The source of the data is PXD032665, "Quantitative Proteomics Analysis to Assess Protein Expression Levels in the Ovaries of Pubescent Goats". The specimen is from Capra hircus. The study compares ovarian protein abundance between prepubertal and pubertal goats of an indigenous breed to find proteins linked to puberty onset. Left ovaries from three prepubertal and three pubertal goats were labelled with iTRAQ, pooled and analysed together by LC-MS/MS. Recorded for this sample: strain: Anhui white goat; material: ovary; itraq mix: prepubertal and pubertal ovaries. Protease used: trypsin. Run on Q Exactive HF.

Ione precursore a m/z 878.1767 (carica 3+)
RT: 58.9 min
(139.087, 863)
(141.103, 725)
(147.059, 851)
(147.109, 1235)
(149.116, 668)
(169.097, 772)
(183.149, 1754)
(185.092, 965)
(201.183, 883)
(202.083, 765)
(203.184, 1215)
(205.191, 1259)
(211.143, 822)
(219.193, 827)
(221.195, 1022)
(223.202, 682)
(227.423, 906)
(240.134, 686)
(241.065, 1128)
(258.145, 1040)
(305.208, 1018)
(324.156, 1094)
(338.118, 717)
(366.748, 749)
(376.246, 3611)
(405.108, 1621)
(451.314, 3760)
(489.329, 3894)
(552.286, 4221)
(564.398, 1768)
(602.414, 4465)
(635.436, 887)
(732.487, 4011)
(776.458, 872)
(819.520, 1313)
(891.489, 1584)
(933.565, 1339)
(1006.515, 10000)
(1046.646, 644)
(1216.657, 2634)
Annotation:
451.314  y1
564.398  y2
635.436  y3
732.487  y4
366.748  y4^2
819.520  y5
933.565  y6
1046.646  y7
376.246  b1
489.329  b2
602.414  b3
776.458  b4
891.489  b5
1006.515  b6
1216.657  b8
141.103  internal-PA-CO
169.097  internal-PA
183.149  internal-PL-CO
185.092  internal-SP
202.083  internal-NS
211.143  internal-PL
240.134  internal-LSG-H2O
258.145  internal-LSG
405.108  internal-C[Propionamide]DD
305.208  cleaved tag
Candidates:
* [iTRAQ8plex]-ALLC[Propionamide]DDPLLSGLLNSPALK[iTRAQ8plex] | 90%
Modified residues: an iTRAQ 8-plex tag on the N-terminus, propionamide on C4 and an iTRAQ 8-plex tag on K19
Calculated monoisotopic mass: 2631.5131 Da
Precursor error: -1.8 ppm
Intensity explained: 75%
Bonds covered: 14 of 18
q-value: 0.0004
Order not fixed by the main ion series: P7-L8, L9-L12